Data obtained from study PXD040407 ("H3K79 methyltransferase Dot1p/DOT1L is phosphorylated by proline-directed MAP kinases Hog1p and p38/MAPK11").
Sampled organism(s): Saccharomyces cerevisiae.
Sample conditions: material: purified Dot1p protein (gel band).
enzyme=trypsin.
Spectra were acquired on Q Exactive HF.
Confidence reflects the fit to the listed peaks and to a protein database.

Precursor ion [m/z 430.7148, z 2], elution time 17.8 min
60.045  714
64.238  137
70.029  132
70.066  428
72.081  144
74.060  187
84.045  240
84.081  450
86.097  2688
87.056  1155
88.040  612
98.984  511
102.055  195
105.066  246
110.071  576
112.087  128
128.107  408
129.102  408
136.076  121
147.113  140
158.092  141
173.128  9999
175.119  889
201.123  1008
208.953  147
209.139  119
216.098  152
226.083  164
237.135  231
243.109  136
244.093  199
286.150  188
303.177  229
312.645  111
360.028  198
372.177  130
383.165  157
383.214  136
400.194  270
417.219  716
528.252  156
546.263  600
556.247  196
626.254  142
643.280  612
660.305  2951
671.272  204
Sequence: SINENQR
Certainty: 0.99
Modified residues: none; Monoisotopic mass: 859.4148 Da; Matched intensity: 79%; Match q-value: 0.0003; Taxon: Saccharomyces cerevisiae; Neutral mass: 859.415 Da; Stretches of unproven order: S1-I2
Marked peaks:
y1	175.12
y2	303.18
y3	417.22
y4	546.26
y5	660.31
b2	201.12
y1-17	158.09
y2-17	286.15
y3-17	400.19
y4-18	528.25
y5-17	643.28
a1	60.05
a2	173.13
int NE-28	216.10
int NE-18	226.08
int NQ	243.11
int NE	244.09
imm(E-18)	84.05
imm(L/I)	86.10
imm(N)	87.06
imm(E)	102.06
imm(R-17)	112.09